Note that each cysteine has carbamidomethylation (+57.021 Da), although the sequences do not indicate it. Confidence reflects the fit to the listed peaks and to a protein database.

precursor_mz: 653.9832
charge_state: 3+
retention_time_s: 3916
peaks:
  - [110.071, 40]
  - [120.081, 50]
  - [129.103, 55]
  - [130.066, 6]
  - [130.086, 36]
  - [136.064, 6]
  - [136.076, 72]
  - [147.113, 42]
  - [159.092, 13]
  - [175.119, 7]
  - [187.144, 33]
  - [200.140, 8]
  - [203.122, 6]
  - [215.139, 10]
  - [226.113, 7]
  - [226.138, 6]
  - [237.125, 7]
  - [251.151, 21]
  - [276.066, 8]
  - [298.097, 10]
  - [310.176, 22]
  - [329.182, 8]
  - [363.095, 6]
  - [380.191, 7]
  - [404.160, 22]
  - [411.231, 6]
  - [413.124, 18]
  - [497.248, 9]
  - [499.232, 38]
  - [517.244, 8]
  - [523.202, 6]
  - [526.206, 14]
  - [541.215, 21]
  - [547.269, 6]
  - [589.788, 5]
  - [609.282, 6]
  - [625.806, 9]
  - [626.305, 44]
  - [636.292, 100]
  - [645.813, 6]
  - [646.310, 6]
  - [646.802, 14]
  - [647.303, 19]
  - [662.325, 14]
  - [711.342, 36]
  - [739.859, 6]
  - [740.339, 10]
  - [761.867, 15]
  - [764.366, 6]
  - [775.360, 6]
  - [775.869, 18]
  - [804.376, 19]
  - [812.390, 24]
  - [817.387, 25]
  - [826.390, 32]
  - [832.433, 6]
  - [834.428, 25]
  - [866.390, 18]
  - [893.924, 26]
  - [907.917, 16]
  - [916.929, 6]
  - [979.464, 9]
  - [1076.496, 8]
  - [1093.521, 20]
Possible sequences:
- RVD(-18.01)GSVDFYRDWATYK | high
Theoretical neutral mass: 1958.9275 Da | Precursor mass error: +0.1 ppm | Explained intensity: 40% | Bonds covered: 9 of 15 | Neutral mass: 1958.928 Da | Order not shown by the fragments: R1-D3, V6-D7, F8-D11
Matched peaks: 120.08 b2-NH3++ | 129.10 y1-H2O | 130.09 y1-NH3 | 136.08 imm Y | 147.11 y1 | 159.09 imm W | 310.18 y2 | 411.23 y3 | 497.25 b5 | 646.80 b11++ | 647.30 b11++ 13C | 711.34 b7 | 739.86 b12++ | 775.36 b13++ | 775.87 y12++ | 804.38 y13++ | 817.39 b14-NH3++ | 893.92 y15-NH3++

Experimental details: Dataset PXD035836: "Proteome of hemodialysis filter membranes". Sample organism: Homo sapiens. Experimental condition: material: hemodialysis membrane eluate; clinical group: end stage renal disease; treatment: hemodialysis; extract: chaotropic buffer elution; time: day 5; method: Orbitrap Exploris 480 with FAIMS. Enzymatic digestion was performed using trypsin. Ions fragmented via HCD.